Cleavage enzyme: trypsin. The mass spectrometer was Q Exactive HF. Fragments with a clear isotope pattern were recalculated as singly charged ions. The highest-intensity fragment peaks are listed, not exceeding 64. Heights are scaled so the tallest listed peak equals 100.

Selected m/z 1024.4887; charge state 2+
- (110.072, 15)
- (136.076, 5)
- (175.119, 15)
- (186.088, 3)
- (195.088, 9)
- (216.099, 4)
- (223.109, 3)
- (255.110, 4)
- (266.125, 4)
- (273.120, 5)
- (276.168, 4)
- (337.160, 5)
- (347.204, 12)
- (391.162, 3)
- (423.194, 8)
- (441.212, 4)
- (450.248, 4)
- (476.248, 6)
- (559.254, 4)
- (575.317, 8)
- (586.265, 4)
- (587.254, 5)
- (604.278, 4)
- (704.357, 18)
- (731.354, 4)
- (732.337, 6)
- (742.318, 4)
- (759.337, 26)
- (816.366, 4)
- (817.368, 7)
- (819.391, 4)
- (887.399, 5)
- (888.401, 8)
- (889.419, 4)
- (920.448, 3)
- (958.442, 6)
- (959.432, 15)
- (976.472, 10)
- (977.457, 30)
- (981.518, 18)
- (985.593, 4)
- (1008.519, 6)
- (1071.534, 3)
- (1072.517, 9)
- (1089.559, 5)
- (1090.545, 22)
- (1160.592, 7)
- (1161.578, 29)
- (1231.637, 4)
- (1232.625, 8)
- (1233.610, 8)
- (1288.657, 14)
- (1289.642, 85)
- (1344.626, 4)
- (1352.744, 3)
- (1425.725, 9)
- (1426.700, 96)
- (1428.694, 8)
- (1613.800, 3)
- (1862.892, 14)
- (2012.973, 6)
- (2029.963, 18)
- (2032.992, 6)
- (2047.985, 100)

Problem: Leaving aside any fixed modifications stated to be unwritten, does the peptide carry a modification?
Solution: Yes, this peptide carries deamidation on N14.

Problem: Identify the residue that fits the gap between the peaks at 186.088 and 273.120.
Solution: The gap amounts to 87.032; the matching residue is serine (S) at residue mass 87.032.

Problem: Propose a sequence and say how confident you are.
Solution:
1) ANSYSVHGAALGTN[+0.9840]EVEATR | 0.99

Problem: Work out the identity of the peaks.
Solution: 2047.99 precursor, 1426.70 y14, 1289.64 y13, 977.46 y9, 1161.58 y11, 759.34 b7, 1090.55 y10, 704.36 y6, 110.07 immonium H, 175.12 y1, 1862.89 y18, 347.20 y3, 1072.52 y10-H2O, 195.09 int HG, 1232.63 y12, 575.32 y5, 958.44 b10, 476.25 y4, 273.12 b3, 887.40 b9, 136.08 immonium Y, 731.35 a7, 604.28 b6-H2O, 255.11 b3-H2O, 819.39 y7, 1344.63 b14, 816.37 b8, 742.32 b7-NH3, 266.13 int HGA, 276.17 y2, 186.09 b2, 920.45 y8, 1071.53 b11

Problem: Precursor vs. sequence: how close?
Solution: By calculation the m/z is 1024.4876, which means an error of +1.1 ppm.

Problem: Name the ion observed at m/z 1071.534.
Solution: The m/z 1071.534 peak is b11, meaning the first 11 residues (ANSYSVHGAAL), charge 1+.